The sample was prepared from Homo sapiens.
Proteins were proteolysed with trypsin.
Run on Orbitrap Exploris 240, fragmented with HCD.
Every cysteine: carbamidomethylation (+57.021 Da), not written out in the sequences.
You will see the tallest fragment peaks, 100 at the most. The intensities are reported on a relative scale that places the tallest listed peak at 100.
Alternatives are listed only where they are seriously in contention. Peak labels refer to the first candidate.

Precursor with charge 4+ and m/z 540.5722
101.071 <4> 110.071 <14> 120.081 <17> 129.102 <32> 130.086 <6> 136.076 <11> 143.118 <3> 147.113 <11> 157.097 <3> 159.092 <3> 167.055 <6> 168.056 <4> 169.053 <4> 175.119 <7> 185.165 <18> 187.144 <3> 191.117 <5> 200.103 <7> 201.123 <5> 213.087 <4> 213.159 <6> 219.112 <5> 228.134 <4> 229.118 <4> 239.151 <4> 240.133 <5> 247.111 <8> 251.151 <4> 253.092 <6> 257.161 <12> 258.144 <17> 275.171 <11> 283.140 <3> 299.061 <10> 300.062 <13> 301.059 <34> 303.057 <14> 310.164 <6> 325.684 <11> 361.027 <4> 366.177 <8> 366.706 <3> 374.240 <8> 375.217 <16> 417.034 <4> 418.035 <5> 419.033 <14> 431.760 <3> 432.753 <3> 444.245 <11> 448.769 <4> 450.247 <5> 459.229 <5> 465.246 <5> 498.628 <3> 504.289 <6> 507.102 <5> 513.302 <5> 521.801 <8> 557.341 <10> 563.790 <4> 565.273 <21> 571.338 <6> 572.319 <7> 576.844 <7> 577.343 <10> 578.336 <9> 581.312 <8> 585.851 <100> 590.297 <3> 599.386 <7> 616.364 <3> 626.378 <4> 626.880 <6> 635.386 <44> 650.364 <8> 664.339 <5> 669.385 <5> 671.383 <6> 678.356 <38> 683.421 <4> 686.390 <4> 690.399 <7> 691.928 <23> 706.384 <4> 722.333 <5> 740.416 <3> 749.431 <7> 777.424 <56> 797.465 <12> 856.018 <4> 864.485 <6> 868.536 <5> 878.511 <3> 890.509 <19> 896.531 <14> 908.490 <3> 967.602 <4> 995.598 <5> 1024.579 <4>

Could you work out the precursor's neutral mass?
Mass (neutral) 2158.260 Da, computed as (m/z − 1.00728) × 4.

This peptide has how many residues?
It has 20 residues.

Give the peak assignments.
Q immonium: 101.071
H immonium: 110.071
y1-H2O+: 129.102
y1-NH3+: 130.086
y1+: 147.113
int VG: 157.097
int LV-CO: 185.165
b2+: 200.103
int DL-CO: 201.123
int LV: 213.159
int VQ: 228.134
int DL: 229.118
int IH: 251.151
int HD: 253.092
y2-H2O+: 257.161
y2-NH3+: 258.144
y2+: 275.171
b5++: 283.140
int IHD: 366.177
y3+: 374.240
b4+: 450.247
int HDLV: 465.246
y10++: 557.341
b5+: 565.273
y11-H2O++: 576.844
y11-NH3++: 577.343
y11++: 585.851
y5+: 599.386
y17+++: 616.364
y12-H2O++: 626.378
y12-H2O++ M+1: 626.880
y12++: 635.386
a6+: 650.364
b6+: 678.356
y13-NH3++: 683.421
y13++: 691.928
a7+: 749.431
b7+: 777.424
b8+: 890.509

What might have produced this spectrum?
1. AQIHDLVLVGGSTRIPKVQK (almost certain, 99%)

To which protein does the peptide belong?
Heat shock 70 kDa protein 1A (HSPA1A, P0DMV8), residues 329 to 348.

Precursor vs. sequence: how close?
m/z (calc) = 540.5719; error = +0.5 ppm.